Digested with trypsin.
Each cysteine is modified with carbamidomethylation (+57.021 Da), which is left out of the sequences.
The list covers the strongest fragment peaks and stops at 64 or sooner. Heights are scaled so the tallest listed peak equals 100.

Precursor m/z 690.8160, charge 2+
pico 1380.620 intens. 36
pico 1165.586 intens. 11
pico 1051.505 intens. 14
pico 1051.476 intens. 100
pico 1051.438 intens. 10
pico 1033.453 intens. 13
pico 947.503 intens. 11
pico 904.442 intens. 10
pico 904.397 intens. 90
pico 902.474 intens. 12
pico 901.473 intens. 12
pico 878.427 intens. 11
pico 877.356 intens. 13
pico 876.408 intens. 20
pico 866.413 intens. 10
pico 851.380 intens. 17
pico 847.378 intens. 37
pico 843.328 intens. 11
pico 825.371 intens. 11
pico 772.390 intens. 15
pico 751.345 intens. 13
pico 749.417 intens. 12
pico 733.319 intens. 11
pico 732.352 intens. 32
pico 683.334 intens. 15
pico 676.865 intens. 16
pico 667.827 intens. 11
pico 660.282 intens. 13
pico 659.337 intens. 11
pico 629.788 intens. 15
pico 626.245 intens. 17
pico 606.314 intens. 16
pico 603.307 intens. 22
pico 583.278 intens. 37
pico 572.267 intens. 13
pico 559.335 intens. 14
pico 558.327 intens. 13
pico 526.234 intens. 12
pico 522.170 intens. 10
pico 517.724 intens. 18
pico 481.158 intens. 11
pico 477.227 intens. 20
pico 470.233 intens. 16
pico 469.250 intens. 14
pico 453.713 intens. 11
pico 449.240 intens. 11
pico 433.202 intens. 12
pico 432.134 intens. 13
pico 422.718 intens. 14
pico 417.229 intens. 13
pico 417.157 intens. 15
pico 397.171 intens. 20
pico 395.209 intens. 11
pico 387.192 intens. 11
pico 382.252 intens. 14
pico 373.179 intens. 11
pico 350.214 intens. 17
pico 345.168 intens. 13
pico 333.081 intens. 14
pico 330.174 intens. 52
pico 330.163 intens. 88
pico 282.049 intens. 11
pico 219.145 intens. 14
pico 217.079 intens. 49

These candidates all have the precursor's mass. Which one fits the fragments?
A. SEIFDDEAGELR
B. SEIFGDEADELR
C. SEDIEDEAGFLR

B
Matched fragment ions of the b and y series: 6 for A, 9 for B and 1 for C.

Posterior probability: 0.99
Ions assigned:
* 603.307 = y5
* 732.352 = y6
* 847.378 = y7
* 904.397 = y8
* 1051.476 = y9
* 526.234 = y9²⁺
* 217.079 = b2
* 330.163 = b3
* 477.227 = b4
* 1033.453 = y9-H2O
* 517.724 = y9-NH3²⁺
* 449.240 = a4
* 1380.620 = precursor